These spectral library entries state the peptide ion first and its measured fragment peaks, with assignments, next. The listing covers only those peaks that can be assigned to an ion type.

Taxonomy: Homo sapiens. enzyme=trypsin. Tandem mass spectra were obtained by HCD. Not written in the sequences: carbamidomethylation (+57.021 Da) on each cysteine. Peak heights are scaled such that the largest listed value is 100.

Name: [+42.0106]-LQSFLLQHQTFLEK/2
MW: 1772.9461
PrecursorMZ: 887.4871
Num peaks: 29
101.071 8 immonium Q
110.072 9 immonium H
120.081 15 immonium F
128.107 100 a1
129.103 10 y1-H2O
130.087 17 y1-NH3
147.113 31 y1
242.152 8 int(LQ)
256.166 30 a2
258.144 20 y2-H2O
266.150 22 b2-H2O
276.155 30 y2
284.161 56 b2
353.182 35 b3-H2O
371.192 56 b3
389.244 17 y3
500.249 27 b4-H2O
518.260 26 b4
536.318 17 y4
619.842 8 b10++
628.866 9 y10++
631.343 19 b5
765.421 26 y6
855.471 7 b7-NH3
878.976 34 precursor-NH3++
902.471 40 y7
1030.528 36 y8
1256.695 42 y10
1403.780 19 y11
Probability: 90%

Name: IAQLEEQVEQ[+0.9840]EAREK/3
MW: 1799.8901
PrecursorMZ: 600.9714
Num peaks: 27
101.071 57 immonium Q
102.055 55 immonium E
129.103 58 y1-H2O
147.113 40 y1
157.134 95 a2
185.128 86 b2
313.186 42 b3
354.166 24 int(LEE-H2O)
372.177 32 int(LEE)
503.294 29 y4
623.798 25 y10++
624.296 29 y10++ M+1
632.335 44 y5
679.319 34 y11-H2O++
688.317 44 y11++
688.821 47 y11++ M+1
744.866 56 y12++
745.364 87 y12++ M+1
761.378 42 y6
799.888 33 y13-H2O++
800.383 81 y13-NH3++
808.888 39 y13++
809.392 60 y13++ M+1
844.405 73 y14++
844.913 100 y14++ M+1
890.416 75 y7
989.493 42 y8
Probability: 99%

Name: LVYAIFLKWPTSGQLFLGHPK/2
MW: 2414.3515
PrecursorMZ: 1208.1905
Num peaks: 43
110.072 21 immonium H
120.082 5 immonium F
129.103 28 y1-H2O
136.077 13 immonium Y
185.166 13 a2
213.161 25 b2
226.156 6 y2-H2O
233.166 7 int(IF-CO)
235.110 13 int(YA)
242.188 10 int(LK)
244.167 32 y2
261.161 17 int(IF)
308.173 6 int(LGH)
332.199 15 int(AIF)
334.178 15 int(VYA)
348.194 27 int(YAI)
363.216 5 y3-H2O
374.246 12 int(IFL)
376.225 47 b3
381.226 11 y3
389.257 9 int(FLK)
419.268 22 a4
431.268 5 int(LFLG)
438.249 20 y4
445.281 13 int(AIFL)
447.263 100 b4
495.262 19 int(YAIF)
532.353 13 a5
551.334 12 y5
560.348 46 b5
575.338 7 int(FLKW)
679.422 12 a6
698.402 9 y6
707.416 51 b6
820.501 17 b7
996.567 5 y9
1116.667 5 b9-H2O
1134.678 23 b9
1281.703 65 y12
1467.785 36 y13
1595.881 14 y14
1708.965 7 y15
1856.035 6 y16
Probability: 99%

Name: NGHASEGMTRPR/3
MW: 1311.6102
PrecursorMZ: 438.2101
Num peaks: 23
110.072 25 immonium H
144.076 2 a2
172.071 2 b2
175.119 3 y1
189.086 2 int(SE-CO)
195.088 5 int(GH)
209.104 4 int(HA)
217.081 2 int(SE)
272.171 5 y2
291.120 4 b3-H2O
292.103 3 b3-NH3
309.130 5 b3
359.195 11 y6++
381.188 56 y10+++
400.197 11 y11+++
432.536 27 precursor-NH3+++
458.226 2 y8-H2O++
467.232 31 y8++
502.750 100 y9++
512.293 4 y4-NH3
571.279 10 y10++
599.792 4 y11++
700.356 4 y6-NH3
Probability: 99%